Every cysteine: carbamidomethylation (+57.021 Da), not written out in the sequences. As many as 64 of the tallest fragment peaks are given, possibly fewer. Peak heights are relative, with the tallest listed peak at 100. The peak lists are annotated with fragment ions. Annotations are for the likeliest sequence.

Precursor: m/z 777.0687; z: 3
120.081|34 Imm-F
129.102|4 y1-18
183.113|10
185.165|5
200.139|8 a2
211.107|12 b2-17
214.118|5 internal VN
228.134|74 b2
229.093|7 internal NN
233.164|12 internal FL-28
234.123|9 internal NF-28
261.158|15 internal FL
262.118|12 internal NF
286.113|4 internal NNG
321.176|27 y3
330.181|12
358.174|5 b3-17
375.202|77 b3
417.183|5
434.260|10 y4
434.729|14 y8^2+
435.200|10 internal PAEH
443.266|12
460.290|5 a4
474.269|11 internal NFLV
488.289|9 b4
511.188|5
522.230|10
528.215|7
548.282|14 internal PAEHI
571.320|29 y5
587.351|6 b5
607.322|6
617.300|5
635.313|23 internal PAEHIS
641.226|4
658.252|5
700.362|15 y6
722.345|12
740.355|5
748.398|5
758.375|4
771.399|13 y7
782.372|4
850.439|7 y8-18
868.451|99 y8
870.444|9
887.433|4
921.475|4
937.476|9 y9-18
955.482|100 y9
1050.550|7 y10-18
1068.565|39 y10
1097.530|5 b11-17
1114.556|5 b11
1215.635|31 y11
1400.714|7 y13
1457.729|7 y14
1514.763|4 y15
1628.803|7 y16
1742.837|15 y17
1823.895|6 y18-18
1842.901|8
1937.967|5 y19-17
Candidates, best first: {"INFLVNNGGGQFLSPAEHISSK": 0.99}
Mods: none
Chemical formula: C104H161N29O32
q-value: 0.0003
Measured neutral mass: 2328.184 Da

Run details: Proteolysis: trypsin. Data acquired on Orbitrap Fusion Lumos.